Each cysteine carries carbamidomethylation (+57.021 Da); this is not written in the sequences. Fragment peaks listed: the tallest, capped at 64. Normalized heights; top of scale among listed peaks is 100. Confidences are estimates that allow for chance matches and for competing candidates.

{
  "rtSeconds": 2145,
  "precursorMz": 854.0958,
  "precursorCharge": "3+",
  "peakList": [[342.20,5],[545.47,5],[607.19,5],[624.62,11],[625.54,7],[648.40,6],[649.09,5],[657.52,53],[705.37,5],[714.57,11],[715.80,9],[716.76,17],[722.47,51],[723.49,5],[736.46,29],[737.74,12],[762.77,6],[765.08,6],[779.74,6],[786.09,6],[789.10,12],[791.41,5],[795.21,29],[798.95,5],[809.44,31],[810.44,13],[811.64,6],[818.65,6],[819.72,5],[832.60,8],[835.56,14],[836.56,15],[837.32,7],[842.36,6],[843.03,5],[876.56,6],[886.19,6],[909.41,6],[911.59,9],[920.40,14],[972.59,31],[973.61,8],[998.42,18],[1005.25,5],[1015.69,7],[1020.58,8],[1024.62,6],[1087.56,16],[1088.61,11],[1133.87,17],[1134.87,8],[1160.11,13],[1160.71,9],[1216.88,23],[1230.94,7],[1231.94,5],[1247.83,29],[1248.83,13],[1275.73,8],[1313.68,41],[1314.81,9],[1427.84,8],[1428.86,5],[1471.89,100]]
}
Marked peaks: b5+ (545.47); b11++ (624.62); y11-H2O++ (648.40); y11++ (657.52); y12++ (714.57); y6+ (722.47); y6+ isotope (723.49); b13++ (737.74); b14-H2O++ (786.09); y7-H2O+ (791.41); b14++ (795.21); y7+ (809.44); y7+ isotope (810.44); y14-H2O++ (818.65); b15++ (876.56); b16++ (920.40); y8+ (972.59); y8+ isotope (973.61); b9+ (1020.58); y9+ (1087.56); y9+ isotope (1088.61); b10+ (1133.87); b10+ isotope (1134.87); y20++ (1160.11); y21++ (1216.88); b11+ (1247.83); b11+ isotope (1248.83); y11+ (1313.68); y11+ isotope (1314.81); y12+ (1427.84); y12+ isotope (1428.86)
Assignment: KITMAKAYLLNPEDYSPGETYR (secure)
Molecular formula: C115H178N28O36S
Error: -0.9 ppm
Explained intensity: 58%
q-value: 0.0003
Source protein: Uncharacterized protein YfhH (yfhH, O31576)
Species: Bacillus subtilis
Precursor neutral mass: 2559.266 Da
Order not fixed by the main ion series: T3-A5, K6-L9, P12-E13, P17-R22

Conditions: The sample under study is from Bacillus subtilis subsp. subtilis str. 168. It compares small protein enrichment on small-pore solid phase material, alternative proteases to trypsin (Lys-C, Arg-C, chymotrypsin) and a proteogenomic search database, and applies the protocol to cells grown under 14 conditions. The sample: strain: 168 trp+; material: cells (intracellular proteins); extract: Arg-C digest; method: LTQ Orbitrap Elite, CID. The proteins underwent trypsin digestion. Frag. method: CID. MS2 resolution: low (0.5 m/z tolerance).